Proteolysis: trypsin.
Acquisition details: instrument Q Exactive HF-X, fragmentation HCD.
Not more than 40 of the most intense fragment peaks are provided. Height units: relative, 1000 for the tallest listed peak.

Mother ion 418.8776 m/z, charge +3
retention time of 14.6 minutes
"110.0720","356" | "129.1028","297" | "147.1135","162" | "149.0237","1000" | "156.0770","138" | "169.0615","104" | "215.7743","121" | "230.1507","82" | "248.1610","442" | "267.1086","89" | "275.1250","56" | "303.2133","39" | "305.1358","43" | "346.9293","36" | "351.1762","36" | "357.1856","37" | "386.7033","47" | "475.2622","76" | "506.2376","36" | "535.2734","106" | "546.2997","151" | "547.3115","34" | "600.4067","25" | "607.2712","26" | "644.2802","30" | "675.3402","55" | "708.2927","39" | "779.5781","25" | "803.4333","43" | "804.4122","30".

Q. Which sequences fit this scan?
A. GQHEKEAGDRK
Confidence in the match: 99%

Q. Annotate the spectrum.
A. 110.0720 immonium H, 129.1028 y1-H2O+, 147.1135 y1+, 546.2997 y5+, 535.2734 y9++, 169.0615 b2-NH3+, 475.2622 y4+, 675.3402 y6+, 305.1358 b3-H2O+, 803.4333 y7+, 303.2133 y2+, 357.1856 y9+++